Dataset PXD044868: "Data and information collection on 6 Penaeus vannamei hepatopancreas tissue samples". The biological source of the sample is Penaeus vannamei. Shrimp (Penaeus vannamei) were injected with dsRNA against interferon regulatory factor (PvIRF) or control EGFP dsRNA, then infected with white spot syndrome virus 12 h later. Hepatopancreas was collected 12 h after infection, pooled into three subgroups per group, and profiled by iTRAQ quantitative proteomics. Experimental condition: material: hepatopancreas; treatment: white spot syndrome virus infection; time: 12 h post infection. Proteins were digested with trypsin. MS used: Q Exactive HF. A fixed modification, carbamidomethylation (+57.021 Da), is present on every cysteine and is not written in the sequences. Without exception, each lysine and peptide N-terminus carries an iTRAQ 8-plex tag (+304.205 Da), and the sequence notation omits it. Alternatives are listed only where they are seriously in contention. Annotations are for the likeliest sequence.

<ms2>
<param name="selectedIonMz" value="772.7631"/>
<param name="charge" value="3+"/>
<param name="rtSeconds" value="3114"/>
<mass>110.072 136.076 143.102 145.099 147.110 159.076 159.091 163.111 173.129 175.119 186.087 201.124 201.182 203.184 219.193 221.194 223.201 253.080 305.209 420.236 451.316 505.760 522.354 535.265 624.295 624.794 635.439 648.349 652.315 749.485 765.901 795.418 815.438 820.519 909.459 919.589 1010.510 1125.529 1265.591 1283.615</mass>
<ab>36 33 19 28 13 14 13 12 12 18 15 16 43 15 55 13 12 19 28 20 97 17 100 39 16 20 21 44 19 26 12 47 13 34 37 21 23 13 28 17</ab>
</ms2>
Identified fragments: 159.076 int. AS; 173.129 int. SI-CO; 186.087 int. AN; 201.124 int. SI; 420.236 b1; 451.316 y1; 522.354 y2; 535.265 b2; 635.439 y3; 648.349 b3; 749.485 y4; 795.418 b4; 820.519 y5; 909.459 b5; 919.589 y6; 1010.510 b6; 1125.529 b7; 1265.591 b9-H2O; 1283.615 b9
Sequence: DDLFNTN[Deamidated]ASIVANLAK via the M+1 peak
Posterior probability: 0.90
Runners-up: none
PTMs: deamidation on N7
Matched intensity: 58%
Bonds covered: 14 of 15
Protein: Malate dehydrogenase (C7M84_009706, A0A423T5Y1)
Position in protein: 115-130
Species: Penaeus vannamei
Observed mass: 2315.267 Da (M+1 peak)
Order not shown by the fragments: A8-S9